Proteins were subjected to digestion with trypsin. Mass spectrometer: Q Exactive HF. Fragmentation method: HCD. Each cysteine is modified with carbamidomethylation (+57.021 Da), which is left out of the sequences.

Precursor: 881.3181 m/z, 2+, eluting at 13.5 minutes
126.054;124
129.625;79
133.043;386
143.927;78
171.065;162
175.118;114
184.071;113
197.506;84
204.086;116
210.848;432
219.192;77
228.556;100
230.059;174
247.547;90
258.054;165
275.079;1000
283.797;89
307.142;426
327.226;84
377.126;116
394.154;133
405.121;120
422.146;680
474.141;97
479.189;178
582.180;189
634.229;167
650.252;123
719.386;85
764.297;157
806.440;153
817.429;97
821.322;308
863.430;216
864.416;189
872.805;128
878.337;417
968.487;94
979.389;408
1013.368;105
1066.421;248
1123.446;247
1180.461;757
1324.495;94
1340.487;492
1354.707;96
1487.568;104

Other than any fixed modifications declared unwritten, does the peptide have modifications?
None.

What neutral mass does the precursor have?
1760.622 Da, obtained as 2 × (m/z − 1.00728).

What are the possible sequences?
CNFCGGSTGGGGGNGDCK 99%

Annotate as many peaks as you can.
  133.043 a(1)
  258.054 b(2)-NH3
  275.079 b(2)
  307.142 y(2)
  394.154 a(3)
  405.121 b(3)-NH3
  422.146 b(3)
  479.189 y(4)
  582.180 b(4)
  650.252 y(6)
  764.297 y(8)
  821.322 y(9)
  872.805 p-NH3^2
  878.337 y(10)
  979.389 y(11)
  1066.421 y(12)
  1123.446 y(13)
  1180.461 y(14)
  1340.487 b(15)
  1487.568 y(16)

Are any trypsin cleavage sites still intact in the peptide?
No.

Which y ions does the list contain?
y2, y4, y6, y8, y9, y10, y11, y12, y13, y14 and y16.

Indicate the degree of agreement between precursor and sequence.
Expected m/z 881.3223; deviation -4.8 ppm.

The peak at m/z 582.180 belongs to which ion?
That's b(4) at m/z 582.180, in other words the first 4 residues (CNFC), charge 1+.